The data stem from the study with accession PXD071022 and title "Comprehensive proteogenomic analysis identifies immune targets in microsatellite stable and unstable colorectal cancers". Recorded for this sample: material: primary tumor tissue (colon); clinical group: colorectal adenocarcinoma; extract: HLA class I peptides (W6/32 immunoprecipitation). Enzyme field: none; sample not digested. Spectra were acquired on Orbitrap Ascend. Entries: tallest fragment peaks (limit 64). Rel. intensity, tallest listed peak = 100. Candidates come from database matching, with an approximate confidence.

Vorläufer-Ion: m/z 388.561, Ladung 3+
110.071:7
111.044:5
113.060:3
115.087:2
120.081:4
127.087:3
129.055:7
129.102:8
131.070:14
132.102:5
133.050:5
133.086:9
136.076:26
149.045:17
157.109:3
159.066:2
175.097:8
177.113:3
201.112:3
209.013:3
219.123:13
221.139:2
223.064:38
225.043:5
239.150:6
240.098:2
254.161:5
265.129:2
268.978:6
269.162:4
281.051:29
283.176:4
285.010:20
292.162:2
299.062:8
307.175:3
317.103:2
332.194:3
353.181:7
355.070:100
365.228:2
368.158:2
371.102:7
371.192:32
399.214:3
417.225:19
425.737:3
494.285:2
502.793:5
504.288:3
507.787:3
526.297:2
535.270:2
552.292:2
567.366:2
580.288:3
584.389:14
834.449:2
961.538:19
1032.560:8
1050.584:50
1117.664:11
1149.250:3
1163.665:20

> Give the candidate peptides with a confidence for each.
RPYYPRKAL, probability 0.99

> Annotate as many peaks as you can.
y1	132.102
Imm-Y	136.076
b2	254.161
b3-H2O	399.214
b3	417.225
y8^2	504.288
b8-H2O^2	507.787
a4	552.292
y5-NH3	567.366
b4	580.288
y5	584.389
b7	961.538
parent	1163.665

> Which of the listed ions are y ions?
y1, y5 and y8.

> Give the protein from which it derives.
DNA dC->dU-editing enzyme APOBEC-3H (APOBEC3H, Q6NTF7), residues 21 to 29.